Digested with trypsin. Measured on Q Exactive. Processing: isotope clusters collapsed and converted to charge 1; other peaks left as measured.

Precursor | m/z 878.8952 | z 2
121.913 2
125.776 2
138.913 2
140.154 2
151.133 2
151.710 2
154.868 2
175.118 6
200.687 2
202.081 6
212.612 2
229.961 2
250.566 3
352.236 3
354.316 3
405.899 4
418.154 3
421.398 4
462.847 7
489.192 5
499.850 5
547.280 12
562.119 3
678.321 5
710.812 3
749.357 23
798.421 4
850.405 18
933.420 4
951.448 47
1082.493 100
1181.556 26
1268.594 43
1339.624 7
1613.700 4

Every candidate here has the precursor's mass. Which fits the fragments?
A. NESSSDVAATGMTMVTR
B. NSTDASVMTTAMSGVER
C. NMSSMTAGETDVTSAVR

Answer: B
Ion types: b and y; matched: 3 for A, 13 for B and 1 for C.

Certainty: 99%
Fragment annotation:
* 175.118 = y1
* 547.280 = y5
* 678.321 = y6
* 749.357 = y7
* 850.405 = y8
* 951.448 = y9
* 1082.493 = y10
* 1181.556 = y11
* 1268.594 = y12
* 1339.624 = y13
* 202.081 = b2
* 418.154 = b4
* 489.192 = b5